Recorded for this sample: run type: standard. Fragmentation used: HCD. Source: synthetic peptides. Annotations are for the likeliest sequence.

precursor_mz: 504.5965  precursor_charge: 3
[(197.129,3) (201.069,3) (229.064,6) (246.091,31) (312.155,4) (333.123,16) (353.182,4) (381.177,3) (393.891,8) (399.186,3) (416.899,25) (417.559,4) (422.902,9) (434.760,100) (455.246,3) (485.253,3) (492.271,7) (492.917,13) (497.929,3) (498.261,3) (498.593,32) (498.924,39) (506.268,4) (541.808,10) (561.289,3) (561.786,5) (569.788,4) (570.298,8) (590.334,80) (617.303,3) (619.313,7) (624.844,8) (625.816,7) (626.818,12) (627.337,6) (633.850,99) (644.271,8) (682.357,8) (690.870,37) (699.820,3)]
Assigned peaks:
434.760 y8^2
492.271 y9^2 +D
541.808 y10^2 +V
590.334 y11^2 +P
393.891 y11^3
633.850 y12^2 +S
422.902 y12^3
690.870 y13^2 +N
246.091 b2 +MN
333.123 b3 +S
644.271 b6 +PVD
624.844 y12-H2O^2
682.357 y13-NH3^2
229.064 b2-NH3
498.593 parent-H2O^3
498.924 parent-NH3^3
197.129 internal PV
312.155 internal PVD
399.186 internal SPVD
Leading candidate: MNSPVDPGARQALR (prob. 90%)
PTMs: none
Chemical formula: C62H106N22O20S
Precursor mass error: +0.1 ppm
Intensity explained: 80%